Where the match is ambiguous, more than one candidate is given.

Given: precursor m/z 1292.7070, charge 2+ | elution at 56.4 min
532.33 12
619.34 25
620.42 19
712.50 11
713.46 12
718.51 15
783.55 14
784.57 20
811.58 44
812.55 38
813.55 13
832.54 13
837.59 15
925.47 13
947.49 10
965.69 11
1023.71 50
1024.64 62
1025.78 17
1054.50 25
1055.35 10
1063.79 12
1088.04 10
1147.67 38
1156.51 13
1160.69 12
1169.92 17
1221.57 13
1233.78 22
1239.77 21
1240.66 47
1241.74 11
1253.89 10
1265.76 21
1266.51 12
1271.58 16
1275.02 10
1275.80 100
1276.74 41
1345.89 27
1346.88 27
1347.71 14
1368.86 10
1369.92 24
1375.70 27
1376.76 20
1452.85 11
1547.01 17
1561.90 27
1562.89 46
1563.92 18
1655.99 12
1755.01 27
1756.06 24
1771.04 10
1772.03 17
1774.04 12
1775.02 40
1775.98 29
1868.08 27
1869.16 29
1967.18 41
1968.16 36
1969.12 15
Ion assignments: 532.33 y5 | 619.34 y6 +S | 718.51 y7 +V | 1345.89 y13 | 1561.90 y15 +TD | 1774.04 y17 +PD | 1169.92 y22++ | 712.50 b6 | 811.58 b7 +V | 1023.71 b9 +PD | 1239.77 b11 +TD | 1368.86 b12 +E | 713.46 b13++ +G | 783.55 a7 | 1346.88 y13 isotope
Peptide call: FVRPVLVPDTDEGTQVIVSGQVTK
ID confidence: 90%
PTMs: none
Chemical formula: C115H190N30O37
Theoretical neutral mass: 2583.3908 Da
Error: +3.3 ppm
Intensity explained: 22%
Order not fixed by the main ion series: F1-V2, R3-L6, P8-D9, T10-D11, T14-I17, G20-K24

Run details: The sample was taken from Cutibacterium granulosum DSM 20700. The protein sample was treated with trypsin for digestion. Acquisition: CID on Orbitrap Fusion Lumos. Fragment m/z values are accurate only to about 0.5.